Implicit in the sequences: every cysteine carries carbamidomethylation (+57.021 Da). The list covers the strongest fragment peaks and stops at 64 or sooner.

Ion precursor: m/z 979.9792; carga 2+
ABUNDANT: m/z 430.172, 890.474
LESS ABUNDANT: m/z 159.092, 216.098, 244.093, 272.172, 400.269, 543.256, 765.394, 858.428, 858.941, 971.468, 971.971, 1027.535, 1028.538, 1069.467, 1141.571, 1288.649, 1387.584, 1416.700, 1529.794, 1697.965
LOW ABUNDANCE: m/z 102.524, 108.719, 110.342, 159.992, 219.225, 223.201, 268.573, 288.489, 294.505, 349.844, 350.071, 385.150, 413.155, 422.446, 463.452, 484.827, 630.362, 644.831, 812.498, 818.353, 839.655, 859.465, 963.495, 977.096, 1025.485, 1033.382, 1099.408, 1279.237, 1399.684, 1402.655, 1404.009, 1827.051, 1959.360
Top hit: NEWIQFNHPYTEKPR 99%
Mods: none; Monoisotopic mass: 1957.9435 Da; Neutral mass: 1957.944 Da; Order not fixed by the main ion series: N1-E2, P9-Y10, T11-E12, P14-R15
Fragment ions: 890.47 -> y7+, 430.17 -> b3+, 244.09 -> b2+, 159.09 -> Imm-W, 1416.70 -> y11+, 1288.65 -> y10+, 971.97 -> parent-NH3++ 13C, 1028.54 -> y8+ 13C, 1141.57 -> y9+, 272.17 -> y2+, 1027.54 -> y8+, 400.27 -> y3+, 858.43 -> y13++, 971.47 -> parent-NH3++, 1069.47 -> b8+, 1529.79 -> y12+, 543.26 -> b4+, 765.39 -> y12++, 216.10 -> a2+, 1399.68 -> y11-NH3+, 644.83 -> y10++, 630.36 -> y5+

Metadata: Experimental condition: run type: standard. Ion dissociation was performed by HCD. No biological sample was used; the peptides were synthesised.